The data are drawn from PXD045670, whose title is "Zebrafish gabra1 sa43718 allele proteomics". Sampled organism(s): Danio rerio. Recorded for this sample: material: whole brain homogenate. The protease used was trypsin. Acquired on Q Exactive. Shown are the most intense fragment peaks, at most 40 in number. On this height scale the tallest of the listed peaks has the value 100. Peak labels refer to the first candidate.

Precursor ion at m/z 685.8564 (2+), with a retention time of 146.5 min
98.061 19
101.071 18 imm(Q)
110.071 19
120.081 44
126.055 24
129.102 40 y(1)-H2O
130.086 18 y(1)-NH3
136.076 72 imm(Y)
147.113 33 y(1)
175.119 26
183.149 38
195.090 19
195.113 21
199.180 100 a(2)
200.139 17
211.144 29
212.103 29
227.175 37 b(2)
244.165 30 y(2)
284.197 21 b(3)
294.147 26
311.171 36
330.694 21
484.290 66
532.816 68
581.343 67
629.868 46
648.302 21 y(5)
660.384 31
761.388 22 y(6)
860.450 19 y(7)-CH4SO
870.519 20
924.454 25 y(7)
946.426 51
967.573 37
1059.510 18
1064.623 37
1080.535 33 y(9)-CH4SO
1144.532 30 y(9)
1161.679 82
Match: ILGYYIEM(+15.99)QPK - almost certain
Elemental formula: C64H99N13O18S
Calculated mass: 1369.6952 Da
Precursor mass error: +2.2 ppm
Species: Danio rerio
Precursor neutral mass: 1369.698 Da
Likely co-fragmented peptide: IPPPPPLPPPPPR/2 at m/z 686.41, with y(1) (175.12) | b(2) (211.14) | y(6) (660.38) | y(8) (870.52) | y(9) (967.57) | y(10) (1064.62) | y(11) (1161.68)